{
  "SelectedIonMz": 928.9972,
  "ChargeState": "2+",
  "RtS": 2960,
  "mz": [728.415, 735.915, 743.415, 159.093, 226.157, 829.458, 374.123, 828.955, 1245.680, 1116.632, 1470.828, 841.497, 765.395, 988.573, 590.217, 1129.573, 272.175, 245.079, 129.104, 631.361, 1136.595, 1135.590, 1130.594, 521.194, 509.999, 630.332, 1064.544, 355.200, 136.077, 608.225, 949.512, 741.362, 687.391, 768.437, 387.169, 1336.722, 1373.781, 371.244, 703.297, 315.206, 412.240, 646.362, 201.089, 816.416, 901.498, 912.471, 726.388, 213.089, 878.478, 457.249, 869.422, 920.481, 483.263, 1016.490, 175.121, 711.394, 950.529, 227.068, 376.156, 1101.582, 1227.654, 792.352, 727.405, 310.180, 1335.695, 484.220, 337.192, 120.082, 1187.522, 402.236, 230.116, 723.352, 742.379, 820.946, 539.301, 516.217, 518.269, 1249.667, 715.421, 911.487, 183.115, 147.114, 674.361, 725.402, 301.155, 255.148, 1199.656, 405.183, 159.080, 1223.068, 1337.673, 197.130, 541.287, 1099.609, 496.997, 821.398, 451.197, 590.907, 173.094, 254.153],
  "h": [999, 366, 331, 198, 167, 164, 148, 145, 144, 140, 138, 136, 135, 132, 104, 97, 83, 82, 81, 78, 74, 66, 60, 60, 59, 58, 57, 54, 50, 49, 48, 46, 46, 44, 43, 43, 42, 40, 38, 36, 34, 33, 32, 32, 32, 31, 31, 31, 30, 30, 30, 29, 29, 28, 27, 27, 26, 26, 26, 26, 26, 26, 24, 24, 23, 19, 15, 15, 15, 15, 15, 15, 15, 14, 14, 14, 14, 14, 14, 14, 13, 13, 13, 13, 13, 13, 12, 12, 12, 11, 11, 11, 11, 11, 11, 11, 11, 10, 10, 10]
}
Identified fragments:
* 120.082 = imm(F)
* 136.077 = imm(Y)
* 159.093 = imm(W)
* 173.094 = a2
* 175.121 = y1
* 197.130 = int VP
* 201.089 = b2
* 226.157 = int PK
* 255.148 = y2-NH3
* 272.175 = y2
* 337.192 = int PKE-H2O
* 355.200 = int PKE
* 371.244 = y3
* 387.169 = b3
* 405.183 = int EQF
* 412.240 = int WPK
* 457.249 = int PPYV
* 483.263 = int PKEQ
* 484.220 = b4
* 518.269 = int EQFI
* 630.332 = int PKEQF
* 631.361 = y5
* 687.391 = y11^2
* 711.394 = y6-NH3
* 723.352 = b6-H2O
* 727.405 = y12-NH3^2
* 728.415 = y6
* 735.915 = y12^2
* 741.362 = b6
* 743.415 = int PKEQFI
* 828.955 = y13^2
* 829.458 = y13^2 M+1
* 841.497 = y7
* 869.422 = b7
* 920.481 = prec-NH3^2
* 988.573 = y8
* 1016.490 = b8
* 1099.609 = y9-NH3
* 1101.582 = a9
* 1116.632 = y9
* 1129.573 = b9
* 1227.654 = y10-H2O
* 1245.680 = y10
* 1373.781 = y11
* 1470.828 = y12
Match: AEWPKEQFIPPYVPR, 0.99
Modified residues: none
Precursor error: +9.5 ppm
Explained intensity: 69%
Bonds covered: 12 of 14
Source protein: Epidermal growth factor receptor kinase substrate 8 (EPS8, Q12929)
Measured neutral mass: 1855.980 Da

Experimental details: Species sampled: Homo sapiens. The enzyme used for digestion was trypsin. Fragmented using HCD.